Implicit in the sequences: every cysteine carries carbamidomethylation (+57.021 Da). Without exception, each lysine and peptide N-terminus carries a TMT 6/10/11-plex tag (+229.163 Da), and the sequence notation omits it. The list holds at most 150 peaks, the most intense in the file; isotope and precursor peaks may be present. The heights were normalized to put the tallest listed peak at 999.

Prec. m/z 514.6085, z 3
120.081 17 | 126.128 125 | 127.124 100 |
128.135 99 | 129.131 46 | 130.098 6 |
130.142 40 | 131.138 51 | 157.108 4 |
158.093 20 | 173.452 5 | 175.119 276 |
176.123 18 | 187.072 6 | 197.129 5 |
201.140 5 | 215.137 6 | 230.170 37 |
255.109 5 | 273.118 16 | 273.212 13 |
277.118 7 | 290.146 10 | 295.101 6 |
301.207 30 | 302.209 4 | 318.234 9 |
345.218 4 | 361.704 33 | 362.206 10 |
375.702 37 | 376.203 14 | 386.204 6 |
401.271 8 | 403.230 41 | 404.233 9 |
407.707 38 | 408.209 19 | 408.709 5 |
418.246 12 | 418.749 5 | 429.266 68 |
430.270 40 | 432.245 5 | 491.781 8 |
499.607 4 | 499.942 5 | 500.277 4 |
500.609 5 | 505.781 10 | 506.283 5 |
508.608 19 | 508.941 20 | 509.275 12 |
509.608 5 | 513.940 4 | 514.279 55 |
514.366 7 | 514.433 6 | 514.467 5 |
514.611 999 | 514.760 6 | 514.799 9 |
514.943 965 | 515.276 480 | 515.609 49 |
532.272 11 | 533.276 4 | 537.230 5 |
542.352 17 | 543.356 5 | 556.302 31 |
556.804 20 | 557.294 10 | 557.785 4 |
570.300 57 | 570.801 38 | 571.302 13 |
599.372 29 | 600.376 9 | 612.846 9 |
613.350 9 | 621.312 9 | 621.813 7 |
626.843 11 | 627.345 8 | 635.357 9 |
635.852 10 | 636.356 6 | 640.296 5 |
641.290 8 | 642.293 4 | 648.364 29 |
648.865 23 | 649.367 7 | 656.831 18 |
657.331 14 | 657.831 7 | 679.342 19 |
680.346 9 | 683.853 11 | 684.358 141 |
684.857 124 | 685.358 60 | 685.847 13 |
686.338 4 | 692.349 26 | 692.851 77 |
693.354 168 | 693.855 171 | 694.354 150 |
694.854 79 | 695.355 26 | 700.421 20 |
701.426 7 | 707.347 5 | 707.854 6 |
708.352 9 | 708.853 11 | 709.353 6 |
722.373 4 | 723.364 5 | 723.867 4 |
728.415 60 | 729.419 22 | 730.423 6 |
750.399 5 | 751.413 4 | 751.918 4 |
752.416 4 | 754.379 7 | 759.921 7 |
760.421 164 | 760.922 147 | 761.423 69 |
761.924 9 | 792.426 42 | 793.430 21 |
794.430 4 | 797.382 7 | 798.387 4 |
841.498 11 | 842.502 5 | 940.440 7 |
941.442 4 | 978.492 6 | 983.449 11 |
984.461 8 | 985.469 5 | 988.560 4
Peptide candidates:
1. AQLGEIFELDR + a sodium ion in place of a proton (+21.982 Da) (site open) (0.90)
Protein's organism: Arabidopsis thaliana
Peak annotations: 514.61: precursor^3, 514.94: precursor^3 13C, 515.28: precursor^3 13C2, 175.12: y1, 126.13: tag reporter, 127.12: tag reporter, 128.14: tag reporter, 429.27: b2, 131.14: tag reporter, 515.61: precursor^3 13C3, 129.13: tag reporter, 792.43: y6, 403.23: y3, 130.14: tag reporter, 430.27: b2 13C, 230.17: intact tag, 301.21: b1, 599.37: b4, 793.43: y6 13C, 508.94: precursor-H2O^3 13C, 158.09: y1-NH3, 508.61: precursor-H2O^3, 679.34: y5, 176.12: y1 13C, 542.35: b3, 120.08: F immonium, 273.12: y2-NH3, 273.21: a1, 509.28: precursor-H2O^3 13C2, 532.27: y4, 983.45: y8-NH3, 290.15: y2, 600.38: b4 13C, 404.23: y3 13C, 680.35: y5 13C, 621.31: y10^2, 401.27: a2, 621.81: y10^2 13C, 386.20: y3-NH3, 543.36: b3 13C, 750.40: b5, 509.61: precursor-H2O^3 13C3, 794.43: y6 13C2, 302.21: b1 13C, 157.11: y1-H2O, 533.28: y4 13C

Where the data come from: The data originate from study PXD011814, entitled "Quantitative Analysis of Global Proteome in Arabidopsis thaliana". The sample comes from Arabidopsis thaliana. Conditions of this sample: material: seedling. Digest: trypsin. The fragmentation method was HCD, and the measurements were made on Q Exactive.